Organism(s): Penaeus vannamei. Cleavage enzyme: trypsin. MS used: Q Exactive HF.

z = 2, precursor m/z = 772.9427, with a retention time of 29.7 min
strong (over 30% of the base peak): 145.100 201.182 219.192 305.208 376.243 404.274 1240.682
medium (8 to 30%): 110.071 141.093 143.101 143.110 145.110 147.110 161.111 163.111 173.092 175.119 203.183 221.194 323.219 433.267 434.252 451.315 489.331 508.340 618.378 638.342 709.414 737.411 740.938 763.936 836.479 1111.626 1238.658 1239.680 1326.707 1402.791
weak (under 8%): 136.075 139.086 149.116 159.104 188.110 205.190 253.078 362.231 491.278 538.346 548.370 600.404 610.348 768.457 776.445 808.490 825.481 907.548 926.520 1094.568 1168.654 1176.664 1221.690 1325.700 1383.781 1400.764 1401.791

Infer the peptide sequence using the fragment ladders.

The precursor is at m/z 772.9427, its charge is 2+, and its neutral mass is 1543.871 Da.

y-ion series, C-terminus onward, starting at 19.018 (water plus a proton):
y1 451.315: +432.297 = K(+304.21)
y 709.414: +258.099 = a gap consistent with E + E
y 808.490: +99.076 = V
y 907.548: +99.058 = V
y 1111.626: +204.078 = a mass that would fit F + G
What remains between the final y ion and the whole peptide (MH+)? 433.25 = E with the terminal +304.21

b ladder from the N-terminus, baseline proton = 1.007:
b1 434.252: +433.245 = E with the terminal +304.21
b2 491.278: +57.026 = G
b3 638.342: +147.064 = F
b4 737.411: +99.069 = V
b5 836.479: +99.068 = V
b 1094.568: +258.089 = a gap consistent with E + E
Beyond the last b ion, up to the whole peptide (MH+, less water): 432.30 = K(+304.21)

That gives [+304.2054]-EGFVV(258.089 Da)K[+304.2054]; these steps do not settle the rest.

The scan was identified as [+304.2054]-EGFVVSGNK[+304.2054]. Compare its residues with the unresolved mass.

258.089: SGN, 258.096 by calculation
The peptide's calculated mass is 1543.882 Da.

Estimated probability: 0.99
Fragment ions:
434.252 b(1)
451.315 y(1)
491.278 b(2)
610.348 a(3)
638.342 b(3)
709.414 y(4)
737.411 b(4)
763.936 prec-H2O 2+
808.490 y(5)
836.479 b(5)
907.548 y(6)
1094.568 b(8)
1111.626 y(8)
Another precursor seems to contribute: [+304.2054]-ALETGPYGK[+304.2054] (2+, m/z 772.45): b(2) 489.331, y(2) 508.340, b(3) 618.378, y(4) 768.457, b(5) 776.445, y(6) 926.520, y(8) 1168.654